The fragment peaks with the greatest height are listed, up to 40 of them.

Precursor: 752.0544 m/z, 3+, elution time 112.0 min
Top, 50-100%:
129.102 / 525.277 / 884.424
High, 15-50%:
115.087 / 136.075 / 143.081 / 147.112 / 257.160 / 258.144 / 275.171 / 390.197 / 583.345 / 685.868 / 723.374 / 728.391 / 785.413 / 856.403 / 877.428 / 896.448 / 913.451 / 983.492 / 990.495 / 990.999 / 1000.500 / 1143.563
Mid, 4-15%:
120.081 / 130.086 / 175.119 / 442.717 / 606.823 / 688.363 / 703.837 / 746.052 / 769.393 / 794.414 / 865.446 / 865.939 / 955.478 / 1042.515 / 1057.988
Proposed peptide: RPVGDPFDVKTEQGPQIDQK (near certain)
Elemental formula: C98H156N28O33; Theoretical neutral mass: 2253.1390 Da; Backbone bonds with an ion: 11 of 19; From protein: Retinaldehyde dehydrogenase 3 (ALDH1A3, P47895); Position in protein: 341-360; Precursor neutral mass: 2253.141 Da; Order not fixed by the main ion series: R1-D5, P6-F7, E12-Q13, P15-I17
Peak annotations: imm. F (120.081) | y1-H2O (129.102) | y1-NH3 (130.086) | y1 (147.112) | y2-H2O (257.160) | y2-NH3 (258.144) | y2 (275.171) | y3 (390.197) | b8^2 (442.717) | b5 (525.277) | b11^2 (606.823) | y12^2 (685.868) | int(PFDVKT) (688.363) | y6 (728.391) | precursor-H2O^3 (746.052) | b7 (769.393) | y7 (785.413) | y15^2 (865.446) | b8 (884.424) | y8-NH3 (896.448) | b9 (983.492) | b18^2 (990.495) | b18^2+i (990.999) | y9 (1042.515) | y10 (1143.563)

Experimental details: Biological source: Homo sapiens. The proteins were cleaved with trypsin. Note that fragmentation was by HCD.